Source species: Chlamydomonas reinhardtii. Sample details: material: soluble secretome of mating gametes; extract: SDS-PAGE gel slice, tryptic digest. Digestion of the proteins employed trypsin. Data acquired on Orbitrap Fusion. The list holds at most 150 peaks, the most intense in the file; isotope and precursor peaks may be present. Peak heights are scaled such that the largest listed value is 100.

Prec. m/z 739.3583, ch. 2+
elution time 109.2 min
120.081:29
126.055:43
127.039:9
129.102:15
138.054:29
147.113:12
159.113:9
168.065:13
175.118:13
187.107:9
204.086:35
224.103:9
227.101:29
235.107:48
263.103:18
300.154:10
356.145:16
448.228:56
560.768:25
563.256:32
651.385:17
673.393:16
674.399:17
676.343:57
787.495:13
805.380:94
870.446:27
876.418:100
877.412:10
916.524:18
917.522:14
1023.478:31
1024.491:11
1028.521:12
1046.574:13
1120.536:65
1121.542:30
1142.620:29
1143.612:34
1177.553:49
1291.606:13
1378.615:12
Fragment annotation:
* 120.081 = imm. F
* 159.113 = a2
* 175.118 = y1
* 187.107 = b2
* 448.228 = y3
* 560.768 = y9 2+
* 563.256 = y4
* 676.343 = y5
* 805.380 = y6
* 876.418 = y7
* 1023.478 = y8
* 1120.536 = y9
* 1121.542 = y9 isotope
* 1177.553 = y10
* 1291.606 = y11
* 1378.615 = y12
Peptide candidates:
1) VSNGPFAEIDSWR 99%
PTMs: none
Error: +1.6 ppm
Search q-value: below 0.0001
Protein: Uncharacterized protein (CHLRE_10g463370v5, A0A2K3DC16)
Location: 184-196
Precursor neutral mass: 1476.702 Da
Order not fixed by the main ion series: S11-W12